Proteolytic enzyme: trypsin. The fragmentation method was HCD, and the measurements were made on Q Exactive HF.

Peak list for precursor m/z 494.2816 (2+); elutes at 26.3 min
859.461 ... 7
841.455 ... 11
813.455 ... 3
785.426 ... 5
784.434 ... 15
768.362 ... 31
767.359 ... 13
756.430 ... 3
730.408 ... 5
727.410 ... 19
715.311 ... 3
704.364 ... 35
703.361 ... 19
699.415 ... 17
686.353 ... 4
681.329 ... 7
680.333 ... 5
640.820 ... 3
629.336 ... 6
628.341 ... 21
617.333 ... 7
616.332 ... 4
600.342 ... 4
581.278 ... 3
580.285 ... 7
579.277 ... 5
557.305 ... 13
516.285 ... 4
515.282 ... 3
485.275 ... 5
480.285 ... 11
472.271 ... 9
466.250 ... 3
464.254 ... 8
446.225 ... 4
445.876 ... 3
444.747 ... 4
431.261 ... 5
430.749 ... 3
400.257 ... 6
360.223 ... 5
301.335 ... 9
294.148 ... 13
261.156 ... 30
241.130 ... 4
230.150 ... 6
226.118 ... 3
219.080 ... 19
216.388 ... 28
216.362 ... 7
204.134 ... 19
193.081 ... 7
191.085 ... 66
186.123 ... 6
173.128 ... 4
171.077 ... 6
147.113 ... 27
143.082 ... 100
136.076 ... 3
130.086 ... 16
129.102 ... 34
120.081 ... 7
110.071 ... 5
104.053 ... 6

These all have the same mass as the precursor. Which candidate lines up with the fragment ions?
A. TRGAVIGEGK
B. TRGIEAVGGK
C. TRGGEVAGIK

Best fit: B
Ion types: b and y; matched: 6 for A, 11 for B and 3 for C.

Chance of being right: 99%
Fragment matches: 147.113 is y1, 204.134 is y2, 261.156 is y3, 360.223 is y4, 431.261 is y5, 730.408 is y8, 557.305 is b5, 628.341 is b6, 727.410 is b7, 784.434 is b8, 841.455 is b9, 129.102 is y1-H2O, 130.086 is y1-NH3, 186.123 is y2-H2O, 241.130 is b2-NH3, 600.342 is a6, 699.415 is a7, 813.455 is a9, 485.275 is p-H2O²⁺